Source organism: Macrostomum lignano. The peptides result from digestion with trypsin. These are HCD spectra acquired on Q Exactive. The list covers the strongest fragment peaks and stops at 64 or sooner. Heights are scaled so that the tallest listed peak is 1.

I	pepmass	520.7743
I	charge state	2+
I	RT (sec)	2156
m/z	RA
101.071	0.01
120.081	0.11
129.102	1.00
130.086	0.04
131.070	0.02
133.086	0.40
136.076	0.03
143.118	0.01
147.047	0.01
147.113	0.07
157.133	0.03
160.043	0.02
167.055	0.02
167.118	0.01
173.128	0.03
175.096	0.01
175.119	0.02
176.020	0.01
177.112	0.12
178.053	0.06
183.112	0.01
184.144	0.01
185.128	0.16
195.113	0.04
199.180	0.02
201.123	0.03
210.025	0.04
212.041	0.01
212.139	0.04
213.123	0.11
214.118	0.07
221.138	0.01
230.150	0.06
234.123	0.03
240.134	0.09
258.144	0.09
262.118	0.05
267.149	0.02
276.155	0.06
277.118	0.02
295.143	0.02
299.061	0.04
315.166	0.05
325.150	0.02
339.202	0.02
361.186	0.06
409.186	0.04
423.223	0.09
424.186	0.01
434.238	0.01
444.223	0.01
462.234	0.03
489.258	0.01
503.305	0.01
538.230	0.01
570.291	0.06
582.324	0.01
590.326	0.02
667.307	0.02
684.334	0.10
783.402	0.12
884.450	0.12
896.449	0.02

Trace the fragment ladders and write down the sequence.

The uncharged mass of the precursor at m/z 520.7743 (2+) is 1039.534 Da.

We read the y series from the C-terminus, starting from water plus a proton (19.018):
y1 147.113: +128.095 = K
y2 276.155: +129.042 = E
y3 423.223: +147.068 = F
y4 570.291: +147.068 = F
y5 684.334: +114.043 = N
y6 783.402: +99.068 = V
y7 884.450: +101.048 = T
Subtracting the last y ion from MH+: 156.09 = V with the terminal +57.02

The peptide matched here is (cam)-VTVNFFEK; its mass is calculated as 1039.534 Da.

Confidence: 85%
Assigned peaks: 129.102 is a1; 783.402 is y6; 884.450 is y7; 120.081 is F immonium; 684.334 is y5; 240.134 is b2-H2O; 258.144 is b2; 423.223 is y3; 214.118 is internal VN; 147.113 is y1; 230.150 is a2; 570.291 is y4; 361.186 is internal VNF; 276.155 is y2; 262.118 is internal NF; 315.166 is internal TVN; 409.186 is internal NFF; 130.086 is y1-NH3; 234.123 is internal NF-CO; 462.234 is internal TVNF; 173.128 is internal TV-CO; 201.123 is internal TV; 277.118 is internal FE; 295.143 is internal FF; 667.307 is y5-NH3; 339.202 is b3-H2O; 267.149 is internal FF-CO; 538.230 is internal NFFE; 424.186 is internal FFE; 183.112 is internal TV-H2O